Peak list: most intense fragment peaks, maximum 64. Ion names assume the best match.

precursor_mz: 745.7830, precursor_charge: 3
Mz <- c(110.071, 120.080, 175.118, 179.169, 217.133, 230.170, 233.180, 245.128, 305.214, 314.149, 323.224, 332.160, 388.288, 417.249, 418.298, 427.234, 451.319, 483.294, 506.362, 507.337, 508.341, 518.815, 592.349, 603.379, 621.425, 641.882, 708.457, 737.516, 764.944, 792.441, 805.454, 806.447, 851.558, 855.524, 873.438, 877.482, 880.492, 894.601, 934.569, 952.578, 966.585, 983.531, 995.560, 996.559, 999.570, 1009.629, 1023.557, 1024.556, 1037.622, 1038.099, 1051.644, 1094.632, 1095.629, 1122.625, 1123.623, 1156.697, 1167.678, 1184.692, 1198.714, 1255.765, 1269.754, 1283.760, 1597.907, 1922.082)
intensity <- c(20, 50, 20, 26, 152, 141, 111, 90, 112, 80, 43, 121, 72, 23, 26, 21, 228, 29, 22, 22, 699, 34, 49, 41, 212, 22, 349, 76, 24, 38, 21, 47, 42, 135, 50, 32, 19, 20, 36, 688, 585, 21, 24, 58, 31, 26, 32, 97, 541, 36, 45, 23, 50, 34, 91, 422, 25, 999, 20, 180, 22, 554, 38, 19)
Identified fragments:
| m/z | ion |
|---|---|
| 1184.692 | b5 |
| 508.341 | y2 |
| 952.578 | y6 |
| 966.585 | b3 |
| 1283.760 | b6 |
| 1037.622 | b4 |
| 1156.697 | a5 |
| 708.457 | y4 |
| 451.319 | y1 |
| 621.425 | y3 |
| 1255.765 | a6 |
| 217.133 | int. PF-CO |
| 855.524 | y5 |
| 332.160 | int. PFS |
| 305.214 | whole tag |
| 245.128 | int. PF |
| 314.149 | int. PFS-H2O |
| 737.516 | b1 |
| 120.080 | imm. F |
| 1051.644 | y7 |
| 851.558 | b2 |
| 934.569 | y6-H2O |
| 1009.629 | a4 |
| 1269.754 | y9 |
| 1198.714 | y8 |
Possible identities:
#1 (+304.21)-K(+304.21)NDAFVPFSIGK(+304.21) (0.99)
Modifications: a TMTpro tag on the N-terminus, a TMTpro tag on K1 and a TMTpro tag on K12 | Elemental formula: C86[13C]21H170N18[15N]6O26 | Monoisotopic mass: 2234.3245 Da | Intensity explained: 81% | Backbone bonds with an ion: 11 of 11 | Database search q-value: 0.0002 | Protein: Cytochrome P450 2A5 (Cyp2a5, P20852) | Protein positions: 425-436 | Taxon: Mus musculus | Observed mass: 2234.327 Da

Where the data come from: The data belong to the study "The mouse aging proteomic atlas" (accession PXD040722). The biological source of the sample is Mus musculus. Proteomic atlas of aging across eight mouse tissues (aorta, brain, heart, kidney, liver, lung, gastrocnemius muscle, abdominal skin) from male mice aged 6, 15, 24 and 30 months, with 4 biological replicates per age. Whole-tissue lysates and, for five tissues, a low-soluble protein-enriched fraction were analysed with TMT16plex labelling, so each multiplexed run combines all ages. Protease used: trypsin. The data come from Orbitrap Fusion Lumos.